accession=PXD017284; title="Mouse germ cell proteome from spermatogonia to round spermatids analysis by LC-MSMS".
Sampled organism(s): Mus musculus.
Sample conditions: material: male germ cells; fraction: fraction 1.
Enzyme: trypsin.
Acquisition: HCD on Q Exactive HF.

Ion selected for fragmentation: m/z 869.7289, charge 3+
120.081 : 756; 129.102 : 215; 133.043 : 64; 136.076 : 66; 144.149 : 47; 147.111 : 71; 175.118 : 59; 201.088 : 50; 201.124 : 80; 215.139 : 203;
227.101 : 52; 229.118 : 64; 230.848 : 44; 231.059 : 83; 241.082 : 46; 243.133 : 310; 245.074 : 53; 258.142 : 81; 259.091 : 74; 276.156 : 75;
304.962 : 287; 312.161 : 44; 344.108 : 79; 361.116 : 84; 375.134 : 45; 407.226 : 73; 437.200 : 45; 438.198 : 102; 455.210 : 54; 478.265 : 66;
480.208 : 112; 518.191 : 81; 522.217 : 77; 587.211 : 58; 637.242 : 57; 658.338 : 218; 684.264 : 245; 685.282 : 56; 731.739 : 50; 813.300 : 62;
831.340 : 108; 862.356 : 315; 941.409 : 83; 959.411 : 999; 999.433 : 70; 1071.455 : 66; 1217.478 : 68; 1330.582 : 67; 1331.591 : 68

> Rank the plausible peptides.
* AEC[Carbamidomethyl]LEDLVSFIIEEPPQDMDEK	near certain

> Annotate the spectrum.
120.081 (Imm-F), 129.102 (y1-18), 133.043 (Imm-C(cam)), 147.111 (y1), 201.088 (b2), 201.124 (int. DL-28), 215.139 (int. LE-28), 227.101 (int. EP), 229.118 (int. DL), 241.082 (int. EE-18), 243.133 (int. LE), 245.074 (int. ED), 258.142 (y2-18), 259.091 (int. EE), 276.156 (y2), 361.116 (b3), 375.134 (int. QDM), 438.198 (int. PPQD), 480.208 (y8^2), 518.191 (int. C[Carbamidomethyl]LED), 522.217 (y4), 587.211 (int. PQDMD), 637.242 (y5), 684.264 (int. PPQDMD), 831.340 (b7), 862.356 (y7), 941.409 (y8-18), 959.411 (y8), 999.433 (b9-18), 1217.478 (y10), 1330.582 (y11), 1331.591 (y11 isotope)

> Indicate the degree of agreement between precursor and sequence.
Taking 869.7329 as the calculated m/z, the error equals -4.6 ppm.

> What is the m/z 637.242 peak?
m/z 637.242 is labelled y5, which refers to the last 5 residues (DMDEK), charge 1+.